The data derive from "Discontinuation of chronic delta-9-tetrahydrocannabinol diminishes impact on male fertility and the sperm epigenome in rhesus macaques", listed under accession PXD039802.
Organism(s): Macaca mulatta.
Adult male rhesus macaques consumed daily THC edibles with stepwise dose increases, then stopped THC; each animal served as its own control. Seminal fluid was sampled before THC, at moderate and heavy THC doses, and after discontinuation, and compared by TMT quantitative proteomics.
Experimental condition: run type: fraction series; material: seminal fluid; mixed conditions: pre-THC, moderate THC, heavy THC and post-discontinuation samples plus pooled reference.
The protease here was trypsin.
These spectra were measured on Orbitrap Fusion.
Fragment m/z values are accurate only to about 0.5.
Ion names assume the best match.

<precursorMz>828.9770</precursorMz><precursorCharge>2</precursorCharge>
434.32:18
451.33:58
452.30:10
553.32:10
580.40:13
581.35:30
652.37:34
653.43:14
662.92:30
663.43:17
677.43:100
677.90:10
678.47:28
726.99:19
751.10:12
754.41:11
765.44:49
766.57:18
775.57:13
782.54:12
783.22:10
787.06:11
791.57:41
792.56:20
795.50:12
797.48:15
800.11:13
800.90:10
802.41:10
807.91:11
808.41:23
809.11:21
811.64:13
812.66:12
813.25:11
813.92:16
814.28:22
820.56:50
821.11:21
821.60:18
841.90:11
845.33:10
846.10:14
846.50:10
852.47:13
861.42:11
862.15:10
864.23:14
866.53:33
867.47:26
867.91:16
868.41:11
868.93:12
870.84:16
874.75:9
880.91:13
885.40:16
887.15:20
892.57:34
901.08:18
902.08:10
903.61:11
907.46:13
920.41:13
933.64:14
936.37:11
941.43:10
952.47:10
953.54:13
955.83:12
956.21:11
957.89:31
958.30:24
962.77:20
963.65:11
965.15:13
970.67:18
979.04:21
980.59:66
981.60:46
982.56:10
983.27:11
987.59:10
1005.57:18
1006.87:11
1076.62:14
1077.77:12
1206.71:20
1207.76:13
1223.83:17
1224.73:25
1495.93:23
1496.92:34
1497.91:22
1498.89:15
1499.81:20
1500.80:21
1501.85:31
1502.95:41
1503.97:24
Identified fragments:
  434.32 b1
  451.33 y1
  452.30 y1 isotope
  553.32 a2
  580.40 y2
  581.35 b2
  652.37 b3
  653.43 b3 isotope
  677.43 y3
  765.44 b4
  766.57 b4 isotope
  791.57 y4
  792.56 y4 isotope
  866.53 b5
  892.57 y5
  980.59 b6
  981.60 b6 isotope
  987.59 y6-H2O
  1005.57 y6
  1076.62 y7
  1206.71 b8 or y8-NH3
  1223.83 y8
Candidates, best first:
1. (+304.21)-EFALTNPEK(+304.21) 99%
Modifications: a TMTpro tag on the N-terminus and a TMTpro tag on K9; Elemental formula: C63[13C]14H123N13[15N]4O22; Backbone bonds with an ion: 8 of 8; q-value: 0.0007; Measured neutral mass: 1655.939 Da